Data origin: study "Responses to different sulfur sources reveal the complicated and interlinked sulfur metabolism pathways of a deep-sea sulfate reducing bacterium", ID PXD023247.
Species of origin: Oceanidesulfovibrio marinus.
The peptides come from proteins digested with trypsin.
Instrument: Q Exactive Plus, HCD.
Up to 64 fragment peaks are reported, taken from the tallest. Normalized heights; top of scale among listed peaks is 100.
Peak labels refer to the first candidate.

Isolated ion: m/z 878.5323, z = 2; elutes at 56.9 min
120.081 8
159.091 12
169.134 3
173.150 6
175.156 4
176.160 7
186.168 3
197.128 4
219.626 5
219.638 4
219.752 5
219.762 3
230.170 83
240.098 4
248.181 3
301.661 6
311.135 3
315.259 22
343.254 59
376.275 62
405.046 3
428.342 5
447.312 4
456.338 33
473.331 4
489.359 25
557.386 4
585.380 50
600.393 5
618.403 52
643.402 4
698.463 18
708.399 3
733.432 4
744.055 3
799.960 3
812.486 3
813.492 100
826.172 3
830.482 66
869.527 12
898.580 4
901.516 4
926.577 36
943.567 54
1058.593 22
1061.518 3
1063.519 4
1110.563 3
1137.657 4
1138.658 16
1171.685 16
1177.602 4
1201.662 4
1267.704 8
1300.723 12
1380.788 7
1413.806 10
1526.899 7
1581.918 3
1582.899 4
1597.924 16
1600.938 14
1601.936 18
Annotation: intact tag at 230.170; a1 at 315.259; b1 at 343.254; y1 at 376.275; a2 at 428.342; b2 at 456.338; y2 at 489.359; a3 at 557.386; b3 at 585.380; y3-H2O at 600.393; y3 at 618.403; b4 at 698.463; y4 at 733.432; b5 at 813.492; y5 at 830.482; precursor-H2O^2+ at 869.527; a6 at 898.580; b6 at 926.577; y6 at 943.567; y7 at 1058.593; b8 at 1138.658; y8 at 1171.685; b9 at 1267.704; y9 at 1300.723; b10 at 1380.788; y10 at 1413.806
Suggested sequence: [TMT6plex]-LLELDLPDELK[TMT6plex] - almost certain, 99%
Modified residues: a TMT 6/10/11-plex tag on the N-terminus and a TMT 6/10/11-plex tag on K11; Molecular formula: C75[13C]8H140N14[15N]2O24; Monoisotopic mass: 1755.0435 Da; Measured neutral mass: 1755.050 Da